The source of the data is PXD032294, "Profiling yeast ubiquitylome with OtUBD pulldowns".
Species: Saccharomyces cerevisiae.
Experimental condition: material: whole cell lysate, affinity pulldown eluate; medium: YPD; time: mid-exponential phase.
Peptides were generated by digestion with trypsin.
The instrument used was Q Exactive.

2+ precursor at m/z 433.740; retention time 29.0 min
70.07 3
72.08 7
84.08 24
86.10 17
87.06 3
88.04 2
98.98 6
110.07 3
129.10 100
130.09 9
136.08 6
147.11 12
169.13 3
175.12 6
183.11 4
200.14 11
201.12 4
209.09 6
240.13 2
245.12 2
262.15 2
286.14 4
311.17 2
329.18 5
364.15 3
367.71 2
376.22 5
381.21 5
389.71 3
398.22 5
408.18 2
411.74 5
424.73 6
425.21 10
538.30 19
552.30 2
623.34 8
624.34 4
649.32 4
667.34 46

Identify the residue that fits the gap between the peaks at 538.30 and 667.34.
Spacing 129.04 -> glutamate (E), residue mass 129.04.

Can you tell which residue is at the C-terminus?
Residue: arginine (R).

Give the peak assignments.
84.08 (imm K-NH3) | 86.10 (imm L/I) | 136.08 (imm Y) | 175.12 (y1) | 183.11 (b2-NH3) | 200.14 (b2) | 245.12 (y2-NH3) | 262.15 (y2) | 311.17 (b3-H2O) | 329.18 (b3) | 389.71 (y6-NH3^2+) | 398.22 (y6^2+) | 408.18 (y3-NH3) | 424.73 (p-H2O^2+) | 425.21 (y3) | 538.30 (y4) | 649.32 (y5-H2O) | 667.34 (y5)

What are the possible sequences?
AKEIYSR [confident]

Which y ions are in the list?
y1, y2, y3, y4, y5 and y6.